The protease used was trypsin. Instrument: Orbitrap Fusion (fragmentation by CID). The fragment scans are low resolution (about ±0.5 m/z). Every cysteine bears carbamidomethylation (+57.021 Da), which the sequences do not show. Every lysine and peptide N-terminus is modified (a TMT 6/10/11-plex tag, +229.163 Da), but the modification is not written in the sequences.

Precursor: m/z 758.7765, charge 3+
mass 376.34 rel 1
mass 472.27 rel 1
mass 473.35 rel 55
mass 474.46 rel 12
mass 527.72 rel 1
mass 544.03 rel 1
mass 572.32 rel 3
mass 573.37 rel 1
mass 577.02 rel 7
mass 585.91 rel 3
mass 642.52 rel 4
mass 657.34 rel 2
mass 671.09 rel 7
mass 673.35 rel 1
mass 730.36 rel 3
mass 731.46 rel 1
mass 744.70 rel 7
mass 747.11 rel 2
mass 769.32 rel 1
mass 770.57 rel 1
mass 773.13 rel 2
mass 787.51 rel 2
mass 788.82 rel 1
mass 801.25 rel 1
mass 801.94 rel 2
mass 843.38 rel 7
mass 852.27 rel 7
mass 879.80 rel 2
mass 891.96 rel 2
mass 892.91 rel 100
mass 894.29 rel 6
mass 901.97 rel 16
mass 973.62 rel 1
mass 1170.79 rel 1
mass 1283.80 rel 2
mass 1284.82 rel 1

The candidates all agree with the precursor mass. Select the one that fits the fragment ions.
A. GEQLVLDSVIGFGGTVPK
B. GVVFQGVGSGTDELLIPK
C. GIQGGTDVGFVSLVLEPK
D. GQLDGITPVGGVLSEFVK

Result: A, GEQLVLDSVIGFGGTVPK. Matched fragment ions of the b and y series: 10 for A, 3 for B, 3 for C and 3 for D.

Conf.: almost certain, 99%
Peaks accounted for: {"y2": 473.35, "y2 M+1": 474.46, "y3": 572.32, "y3 M+1": 573.37, "b9-H2O²⁺": 577.02, "b9²⁺": 585.91, "b10²⁺": 642.52, "b11²⁺": 671.09, "y5": 730.36, "y5 M+1": 731.46, "b12²⁺": 744.70, "b13²⁺": 773.13, "y6": 787.51, "b16-H2O²⁺": 892.91, "b16²⁺": 901.97}